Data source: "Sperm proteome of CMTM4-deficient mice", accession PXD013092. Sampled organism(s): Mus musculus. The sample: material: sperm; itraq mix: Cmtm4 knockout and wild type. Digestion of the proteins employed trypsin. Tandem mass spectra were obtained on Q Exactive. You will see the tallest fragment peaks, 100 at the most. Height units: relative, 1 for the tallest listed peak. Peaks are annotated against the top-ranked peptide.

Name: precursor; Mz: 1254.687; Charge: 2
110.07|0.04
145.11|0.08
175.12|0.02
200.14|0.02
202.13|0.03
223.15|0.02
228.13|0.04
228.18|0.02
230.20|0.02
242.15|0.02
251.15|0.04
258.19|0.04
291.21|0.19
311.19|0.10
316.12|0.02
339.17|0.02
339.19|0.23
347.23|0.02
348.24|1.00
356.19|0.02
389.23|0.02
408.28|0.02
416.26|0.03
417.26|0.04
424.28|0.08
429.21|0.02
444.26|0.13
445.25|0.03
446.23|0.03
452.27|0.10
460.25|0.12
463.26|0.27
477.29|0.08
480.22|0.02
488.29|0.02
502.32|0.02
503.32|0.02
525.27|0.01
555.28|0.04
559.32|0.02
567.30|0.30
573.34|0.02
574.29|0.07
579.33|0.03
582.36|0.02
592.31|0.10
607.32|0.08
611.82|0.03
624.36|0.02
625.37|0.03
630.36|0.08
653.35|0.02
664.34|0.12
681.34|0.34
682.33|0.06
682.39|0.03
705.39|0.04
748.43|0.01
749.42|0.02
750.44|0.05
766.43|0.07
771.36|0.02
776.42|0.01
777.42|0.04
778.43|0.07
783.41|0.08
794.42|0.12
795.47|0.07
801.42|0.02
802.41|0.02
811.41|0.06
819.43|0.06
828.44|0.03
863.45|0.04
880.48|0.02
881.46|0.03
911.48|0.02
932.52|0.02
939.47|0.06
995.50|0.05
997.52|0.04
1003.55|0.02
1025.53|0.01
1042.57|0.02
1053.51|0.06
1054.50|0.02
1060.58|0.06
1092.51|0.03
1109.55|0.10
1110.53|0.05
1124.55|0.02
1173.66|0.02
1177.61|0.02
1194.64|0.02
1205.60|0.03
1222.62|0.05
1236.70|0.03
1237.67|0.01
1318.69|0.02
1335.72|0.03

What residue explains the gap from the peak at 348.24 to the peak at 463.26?
For a gap of 115.02, the match is asparagine (N) with deamidation, with residue mass 115.03.

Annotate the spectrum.
110.07: Imm-H, 145.11: whole tag, 200.14: int NI-CO, 202.13: b1, 223.15: int HL-CO, 228.13: int NI, 242.15: int IGA, 251.15: int HL, 291.21: y1, 311.19: a2, 316.12: int SNN, 339.19: b2, 348.24: y2, 356.19: int GAIN, 424.28: a3, 429.21: int NISN, 445.25: y3-H2O, 446.23: y3-NH3, 452.27: b3, 463.26: y3, 480.22: int HLDN, 567.30: b4, 574.29: y4-H2O, 592.31: y4, 611.82: b10(2+), 653.35: a5, 681.34: b5, 705.39: y5, 748.43: y13-H2O(2+), 766.43: a6, 776.42: b6-H2O, 794.42: b6, 801.42: y6-H2O, 802.41: y6-NH3, 819.43: y6, 863.45: b7-H2O, 881.46: b7, 932.52: y7, 995.50: b8, 1003.55: y8, 1042.57: y9-H2O, 1060.58: y9, 1092.51: b9-NH3, 1109.55: b9, 1173.66: y10, 1205.60: b10-NH3, 1222.62: b10, 1318.69: b11-NH3, 1335.72: b11

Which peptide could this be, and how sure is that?
* [iTRAQ4plex]-GHLDNISNNLLIGAINIEN[Deamidated]GK[iTRAQ4plex] (confidence 0.99)

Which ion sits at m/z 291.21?
m/z 291.21: y1, the last residue (K), charge 1+.